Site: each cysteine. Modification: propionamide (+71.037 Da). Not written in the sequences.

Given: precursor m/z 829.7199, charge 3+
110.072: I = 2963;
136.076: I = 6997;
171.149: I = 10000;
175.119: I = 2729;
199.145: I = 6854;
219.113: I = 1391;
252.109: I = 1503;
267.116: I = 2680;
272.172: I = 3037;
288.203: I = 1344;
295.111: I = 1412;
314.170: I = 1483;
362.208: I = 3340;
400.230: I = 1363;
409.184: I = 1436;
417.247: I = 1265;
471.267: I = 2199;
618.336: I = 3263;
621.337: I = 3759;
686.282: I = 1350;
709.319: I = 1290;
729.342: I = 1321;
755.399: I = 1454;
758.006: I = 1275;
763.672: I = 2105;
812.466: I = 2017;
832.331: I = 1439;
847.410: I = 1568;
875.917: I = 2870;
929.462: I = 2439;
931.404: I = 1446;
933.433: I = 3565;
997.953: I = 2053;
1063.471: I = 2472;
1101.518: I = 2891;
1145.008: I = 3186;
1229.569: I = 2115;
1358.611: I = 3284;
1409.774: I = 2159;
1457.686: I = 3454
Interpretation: VVYMEN(+0.98)GHVVEQGDSSHFAQPR
Match confidence: 99%
PTMs: deamidation on N6
Molecular formula: C107H159N31O36S
Mass error: +3.8 ppm
Neutral mass: 2486.138 Da
Marked peaks:
110.072: I = 2963 (immonium H);
136.076: I = 6997 (immonium Y);
171.149: I = 10000 (a2);
175.119: I = 2729 (y1);
199.145: I = 6854 (b2);
219.113: I = 1391 (int. FA);
252.109: I = 1503 (unknown);
267.116: I = 2680 (int. YM-CO);
272.172: I = 3037 (y2);
288.203: I = 1344 (unknown);
295.111: I = 1412 (int. YM);
314.170: I = 1483 (unknown);
362.208: I = 3340 (b3);
400.230: I = 1363 (y3);
409.184: I = 1436 (int. N(+0.98)GHV);
417.247: I = 1265 (unknown);
471.267: I = 2199 (y4);
618.336: I = 3263 (y5);
621.337: I = 3759 (unknown);
686.282: I = 1350 (unknown);
709.319: I = 1290 (y19 3+);
729.342: I = 1321 (y13 2+);
755.399: I = 1454 (y6);
758.006: I = 1275 (unknown);
763.672: I = 2105 (y20 3+);
812.466: I = 2017 (unknown);
832.331: I = 1439 (unknown);
847.410: I = 1568 (y15 2+);
875.917: I = 2870 (y16 2+);
929.462: I = 2439 (y8);
931.404: I = 1446 (b8);
933.433: I = 3565 (y17 2+);
997.953: I = 2053 (y18 2+);
1063.471: I = 2472 (y19 2+);
1101.518: I = 2891 (y10);
1145.008: I = 3186 (y20 2+);
1229.569: I = 2115 (y11);
1358.611: I = 3284 (y12);
1409.774: I = 2159 (unknown);
1457.686: I = 3454 (y13)

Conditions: Proteolytic enzyme: trypsin. Instrument = Q Exactive.